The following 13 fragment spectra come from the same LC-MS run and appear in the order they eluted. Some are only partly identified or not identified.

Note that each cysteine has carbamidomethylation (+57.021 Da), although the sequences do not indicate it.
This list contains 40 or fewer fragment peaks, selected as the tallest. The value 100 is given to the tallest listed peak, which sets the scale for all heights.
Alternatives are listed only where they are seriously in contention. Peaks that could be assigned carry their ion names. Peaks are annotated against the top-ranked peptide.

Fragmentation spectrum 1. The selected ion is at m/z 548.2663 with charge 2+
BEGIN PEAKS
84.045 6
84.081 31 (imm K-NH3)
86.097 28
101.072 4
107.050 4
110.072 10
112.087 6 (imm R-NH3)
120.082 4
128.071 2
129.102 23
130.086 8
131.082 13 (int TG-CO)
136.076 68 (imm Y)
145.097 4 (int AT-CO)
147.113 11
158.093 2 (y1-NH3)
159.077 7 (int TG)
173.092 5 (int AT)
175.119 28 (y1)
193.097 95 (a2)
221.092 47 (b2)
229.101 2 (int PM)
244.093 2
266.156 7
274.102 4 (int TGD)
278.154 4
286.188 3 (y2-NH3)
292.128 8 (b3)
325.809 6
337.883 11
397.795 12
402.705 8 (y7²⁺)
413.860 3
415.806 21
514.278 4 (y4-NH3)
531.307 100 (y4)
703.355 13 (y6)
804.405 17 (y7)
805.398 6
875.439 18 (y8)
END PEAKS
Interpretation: GYATGDPMKR
Estimated confidence: secure, 99%
Could also be: none in contention

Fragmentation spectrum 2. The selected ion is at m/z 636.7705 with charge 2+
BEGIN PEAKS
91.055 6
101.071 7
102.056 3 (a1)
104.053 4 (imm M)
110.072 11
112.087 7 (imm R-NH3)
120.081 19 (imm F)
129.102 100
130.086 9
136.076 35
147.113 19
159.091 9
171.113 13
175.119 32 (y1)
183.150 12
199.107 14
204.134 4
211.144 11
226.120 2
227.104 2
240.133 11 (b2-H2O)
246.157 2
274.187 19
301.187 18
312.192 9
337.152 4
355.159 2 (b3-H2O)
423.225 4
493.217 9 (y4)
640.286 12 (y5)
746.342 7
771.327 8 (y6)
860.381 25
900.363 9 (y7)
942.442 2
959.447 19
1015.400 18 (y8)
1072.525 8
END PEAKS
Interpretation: EKDEMFASCR
Estimated confidence: secure, 99%
Could also be: none in contention
Looks chimeric with: TPLVNNQEEAR (2+), giving b2 199.11, y2 246.16, b3 312.19, y6 746.34, y7 860.38, y8 959.45

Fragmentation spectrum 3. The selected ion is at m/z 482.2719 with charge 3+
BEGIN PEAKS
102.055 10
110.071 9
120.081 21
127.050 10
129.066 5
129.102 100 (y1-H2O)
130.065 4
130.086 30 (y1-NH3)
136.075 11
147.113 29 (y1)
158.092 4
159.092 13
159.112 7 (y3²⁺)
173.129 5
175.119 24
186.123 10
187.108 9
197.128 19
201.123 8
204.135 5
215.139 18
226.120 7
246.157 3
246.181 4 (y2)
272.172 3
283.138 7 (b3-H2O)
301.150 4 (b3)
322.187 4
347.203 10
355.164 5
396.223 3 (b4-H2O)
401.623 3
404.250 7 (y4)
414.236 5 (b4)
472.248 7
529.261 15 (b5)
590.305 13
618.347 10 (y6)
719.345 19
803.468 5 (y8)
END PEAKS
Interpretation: GDKIDIGKDVSAVK
Estimated confidence: secure, 99%
Could also be: none in contention

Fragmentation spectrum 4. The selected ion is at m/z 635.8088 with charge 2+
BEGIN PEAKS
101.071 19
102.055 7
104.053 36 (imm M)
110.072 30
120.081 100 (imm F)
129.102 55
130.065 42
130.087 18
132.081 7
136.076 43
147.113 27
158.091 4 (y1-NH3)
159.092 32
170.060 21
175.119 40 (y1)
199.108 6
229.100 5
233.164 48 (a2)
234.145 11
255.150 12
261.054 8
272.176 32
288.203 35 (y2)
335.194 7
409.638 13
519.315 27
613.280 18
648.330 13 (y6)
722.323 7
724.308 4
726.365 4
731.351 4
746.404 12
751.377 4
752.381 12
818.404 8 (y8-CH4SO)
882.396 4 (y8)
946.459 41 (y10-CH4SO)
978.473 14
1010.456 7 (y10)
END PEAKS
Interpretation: FIGASM[+15.9949]GTSDLR
Estimated confidence: probable, 90%
Could also be: none in contention

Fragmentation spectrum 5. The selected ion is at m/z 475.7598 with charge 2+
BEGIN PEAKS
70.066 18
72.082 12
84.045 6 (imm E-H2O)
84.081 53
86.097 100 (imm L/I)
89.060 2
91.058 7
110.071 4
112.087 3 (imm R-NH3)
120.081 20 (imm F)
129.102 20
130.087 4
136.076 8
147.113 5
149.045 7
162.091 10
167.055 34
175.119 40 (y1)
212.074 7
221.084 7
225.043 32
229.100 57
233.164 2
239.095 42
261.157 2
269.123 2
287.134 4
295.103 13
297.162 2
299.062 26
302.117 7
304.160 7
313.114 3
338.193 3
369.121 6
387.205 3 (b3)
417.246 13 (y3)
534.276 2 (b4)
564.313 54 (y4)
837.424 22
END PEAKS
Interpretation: SWIFELR
Estimated confidence: favoured, 70%
Could also be: SWIFLER (outside chance, 5%); something unlisted (outside chance, 25%)

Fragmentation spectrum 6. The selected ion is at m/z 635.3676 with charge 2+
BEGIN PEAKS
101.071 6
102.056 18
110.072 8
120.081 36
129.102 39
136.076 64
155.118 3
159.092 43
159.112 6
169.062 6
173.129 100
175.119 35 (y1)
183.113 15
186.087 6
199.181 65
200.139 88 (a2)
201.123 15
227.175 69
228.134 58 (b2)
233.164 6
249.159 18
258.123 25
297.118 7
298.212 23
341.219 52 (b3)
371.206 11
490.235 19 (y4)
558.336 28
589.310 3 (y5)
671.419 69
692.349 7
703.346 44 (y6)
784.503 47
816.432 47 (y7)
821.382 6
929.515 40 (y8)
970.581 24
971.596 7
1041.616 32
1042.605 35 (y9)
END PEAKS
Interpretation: NLLLLNVSNNR
Estimated confidence: secure, 99%
Could also be: none in contention
Looks chimeric with: ILAWIISARPK (2+), giving b2 227.18, b3 298.21, y5 558.34, y6 671.42, y7 784.50, y8 970.58, y9 1041.62

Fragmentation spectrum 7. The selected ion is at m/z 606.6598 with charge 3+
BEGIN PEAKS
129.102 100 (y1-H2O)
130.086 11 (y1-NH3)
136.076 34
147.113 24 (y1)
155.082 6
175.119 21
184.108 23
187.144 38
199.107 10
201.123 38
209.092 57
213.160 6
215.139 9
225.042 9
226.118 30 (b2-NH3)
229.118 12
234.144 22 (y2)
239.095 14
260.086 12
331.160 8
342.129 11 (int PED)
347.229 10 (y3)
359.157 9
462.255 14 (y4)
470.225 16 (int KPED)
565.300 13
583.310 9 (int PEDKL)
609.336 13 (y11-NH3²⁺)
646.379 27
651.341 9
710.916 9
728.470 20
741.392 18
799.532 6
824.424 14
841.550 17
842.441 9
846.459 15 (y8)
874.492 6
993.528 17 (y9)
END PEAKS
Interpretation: NKPEDKLFGDLVDISK
Estimated confidence: probable, 90%
Could also be: none in contention

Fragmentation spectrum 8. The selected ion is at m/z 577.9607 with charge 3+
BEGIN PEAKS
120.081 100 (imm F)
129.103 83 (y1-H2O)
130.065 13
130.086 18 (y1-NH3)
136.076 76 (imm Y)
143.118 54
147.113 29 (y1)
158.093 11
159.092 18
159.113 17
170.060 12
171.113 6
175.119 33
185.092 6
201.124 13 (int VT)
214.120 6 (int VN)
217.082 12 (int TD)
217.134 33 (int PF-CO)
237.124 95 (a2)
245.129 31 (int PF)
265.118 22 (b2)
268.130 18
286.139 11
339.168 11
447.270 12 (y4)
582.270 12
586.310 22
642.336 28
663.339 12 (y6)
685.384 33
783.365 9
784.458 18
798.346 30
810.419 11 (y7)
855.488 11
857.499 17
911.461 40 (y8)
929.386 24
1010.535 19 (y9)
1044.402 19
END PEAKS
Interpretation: TYVNPFVTFTDSGRK
Estimated confidence: secure, 99%
Could also be: none in contention

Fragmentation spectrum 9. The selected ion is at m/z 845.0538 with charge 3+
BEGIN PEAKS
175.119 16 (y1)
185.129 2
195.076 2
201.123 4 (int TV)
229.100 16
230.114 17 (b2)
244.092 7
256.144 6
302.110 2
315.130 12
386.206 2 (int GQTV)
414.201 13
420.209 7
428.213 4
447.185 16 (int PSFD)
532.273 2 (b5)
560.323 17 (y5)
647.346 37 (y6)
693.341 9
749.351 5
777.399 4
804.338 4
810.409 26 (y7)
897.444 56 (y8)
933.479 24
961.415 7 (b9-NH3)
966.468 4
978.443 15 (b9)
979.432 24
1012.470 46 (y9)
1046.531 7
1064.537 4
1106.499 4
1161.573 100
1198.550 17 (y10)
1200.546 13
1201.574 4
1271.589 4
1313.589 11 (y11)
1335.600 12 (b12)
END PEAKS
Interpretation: TQSSKPSFDIEDWDSYSGQTVR
Estimated confidence: secure, 99%
Could also be: none in contention

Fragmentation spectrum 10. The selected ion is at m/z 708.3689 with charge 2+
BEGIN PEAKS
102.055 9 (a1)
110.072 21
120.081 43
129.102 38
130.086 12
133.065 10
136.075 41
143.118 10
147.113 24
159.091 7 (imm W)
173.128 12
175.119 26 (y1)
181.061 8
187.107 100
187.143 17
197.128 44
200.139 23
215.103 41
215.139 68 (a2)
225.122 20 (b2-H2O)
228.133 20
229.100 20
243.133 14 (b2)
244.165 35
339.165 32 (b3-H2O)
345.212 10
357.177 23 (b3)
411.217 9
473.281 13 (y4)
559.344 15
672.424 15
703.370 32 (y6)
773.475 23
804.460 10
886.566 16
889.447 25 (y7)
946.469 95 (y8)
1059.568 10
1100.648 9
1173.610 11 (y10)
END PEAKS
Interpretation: EINIGWTEANLR
Estimated confidence: secure, 99%
Could also be: none in contention

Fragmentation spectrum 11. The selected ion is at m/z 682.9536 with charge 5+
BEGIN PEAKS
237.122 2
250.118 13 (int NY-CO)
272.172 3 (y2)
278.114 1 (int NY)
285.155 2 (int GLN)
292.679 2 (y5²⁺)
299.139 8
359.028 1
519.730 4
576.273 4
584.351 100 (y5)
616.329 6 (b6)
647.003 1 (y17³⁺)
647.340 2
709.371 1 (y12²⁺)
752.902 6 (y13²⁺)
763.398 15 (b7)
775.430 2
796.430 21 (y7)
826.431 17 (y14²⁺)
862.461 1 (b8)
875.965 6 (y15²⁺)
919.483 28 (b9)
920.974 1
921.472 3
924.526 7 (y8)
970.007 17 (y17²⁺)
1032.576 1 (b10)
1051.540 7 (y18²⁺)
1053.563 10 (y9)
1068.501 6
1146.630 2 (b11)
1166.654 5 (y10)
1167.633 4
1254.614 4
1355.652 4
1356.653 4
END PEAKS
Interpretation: LKASTDFVGLNYYTSVFSNHLEKPDPSKPR
Estimated confidence: secure, 99%
Could also be: none in contention

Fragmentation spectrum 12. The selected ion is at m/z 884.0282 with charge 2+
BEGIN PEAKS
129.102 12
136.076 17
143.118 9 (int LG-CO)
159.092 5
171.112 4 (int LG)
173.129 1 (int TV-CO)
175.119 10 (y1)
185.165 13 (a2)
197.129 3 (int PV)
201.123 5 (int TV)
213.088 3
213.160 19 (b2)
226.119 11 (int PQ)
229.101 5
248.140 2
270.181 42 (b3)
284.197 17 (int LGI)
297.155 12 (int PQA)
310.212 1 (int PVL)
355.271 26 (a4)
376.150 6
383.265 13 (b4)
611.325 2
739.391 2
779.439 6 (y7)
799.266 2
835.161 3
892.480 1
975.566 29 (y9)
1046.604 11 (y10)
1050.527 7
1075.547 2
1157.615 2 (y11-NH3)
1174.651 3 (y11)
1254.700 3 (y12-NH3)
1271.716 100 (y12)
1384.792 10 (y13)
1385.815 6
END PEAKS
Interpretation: VLGIIPQAPVLFSGTVR
Estimated confidence: secure, 99%
Could also be: none in contention

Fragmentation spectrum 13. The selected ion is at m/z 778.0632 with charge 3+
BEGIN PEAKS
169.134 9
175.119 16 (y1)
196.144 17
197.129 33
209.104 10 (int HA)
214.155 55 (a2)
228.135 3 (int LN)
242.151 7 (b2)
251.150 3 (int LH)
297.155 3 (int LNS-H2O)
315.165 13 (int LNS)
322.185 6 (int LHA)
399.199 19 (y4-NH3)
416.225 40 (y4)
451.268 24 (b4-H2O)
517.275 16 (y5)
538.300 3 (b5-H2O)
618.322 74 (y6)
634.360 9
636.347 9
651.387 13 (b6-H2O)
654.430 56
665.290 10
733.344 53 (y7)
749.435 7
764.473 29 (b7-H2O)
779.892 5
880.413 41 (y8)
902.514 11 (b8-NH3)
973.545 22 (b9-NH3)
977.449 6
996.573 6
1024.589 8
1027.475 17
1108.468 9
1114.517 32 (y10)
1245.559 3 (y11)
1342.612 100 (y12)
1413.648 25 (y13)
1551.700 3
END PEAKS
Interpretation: QILNSILHAPMSFFDTTPSGR
Estimated confidence: secure, 99%
Could also be: none in contention

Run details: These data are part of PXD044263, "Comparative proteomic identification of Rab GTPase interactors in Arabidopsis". Sample origin: Arabidopsis thaliana. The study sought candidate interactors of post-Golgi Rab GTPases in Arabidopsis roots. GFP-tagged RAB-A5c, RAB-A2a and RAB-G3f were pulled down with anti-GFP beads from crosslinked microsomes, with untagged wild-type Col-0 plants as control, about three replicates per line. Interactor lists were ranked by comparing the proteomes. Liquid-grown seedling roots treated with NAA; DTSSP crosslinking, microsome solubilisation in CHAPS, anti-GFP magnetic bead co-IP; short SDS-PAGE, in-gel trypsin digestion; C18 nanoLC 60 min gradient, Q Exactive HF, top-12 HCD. The sample: strain: Col-0; material: roots; treatment: naphthyl acetic acid; dose: 5 µM; time: 3 days after treatment (17 days growth); medium: 0.3x Murashige and Skoog, 1% sucrose, liquid; extract: anti-GFP co-immunoprecipitation of crosslinked microsomes. Protein cleavage by trypsin.